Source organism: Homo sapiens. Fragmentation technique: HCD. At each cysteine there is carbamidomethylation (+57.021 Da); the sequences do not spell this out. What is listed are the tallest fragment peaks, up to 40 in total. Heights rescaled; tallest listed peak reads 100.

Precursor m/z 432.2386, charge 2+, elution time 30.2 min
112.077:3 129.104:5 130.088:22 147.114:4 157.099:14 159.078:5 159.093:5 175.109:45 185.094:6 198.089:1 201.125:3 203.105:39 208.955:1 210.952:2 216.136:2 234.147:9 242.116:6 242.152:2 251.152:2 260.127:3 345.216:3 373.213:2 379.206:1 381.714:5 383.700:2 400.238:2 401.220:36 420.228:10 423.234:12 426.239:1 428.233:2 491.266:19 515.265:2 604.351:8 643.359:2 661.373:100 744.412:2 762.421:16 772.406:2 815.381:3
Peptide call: TTGLAWSK
Match confidence: very strong, 99%
Close rivals: nothing close
Formula: C39H62N10O12 | Calculated mass: 862.4549 Da | Error: +9.0 ppm | Cleavages seen: 7 of 7 | Protein's organism: Homo sapiens | Measured neutral mass: 862.463 Da | Order taken from the database: none
Ion assignments:
112.077 3 unassigned
129.104 5 y1-H2O
130.088 22 y1-NH3
147.114 4 y1
157.099 14 unassigned
159.078 5 int. TG
159.093 5 immonium W
175.109 45 a2
185.094 6 b2-H2O
198.089 1 unassigned
201.125 3 unassigned
203.105 39 b2
208.955 1 unassigned
210.952 2 unassigned
216.136 2 y2-H2O
234.147 9 y2
242.116 6 b3-H2O
242.152 2 int. GLA
251.152 2 unassigned
260.127 3 b3
345.216 3 a4
373.213 2 b4
379.206 1 unassigned
381.714 5 y7²⁺
383.700 2 unassigned
400.238 2 unassigned
401.220 36 unassigned
420.228 10 y3
423.234 12 prec-H2O²⁺
426.239 1 b5-H2O
428.233 2 int. GLAW
491.266 19 y4
515.265 2 unassigned
604.351 8 y5
643.359 2 y6-H2O
661.373 100 y6
744.412 2 y7-H2O
762.421 16 y7
772.406 2 unassigned
815.381 3 unassigned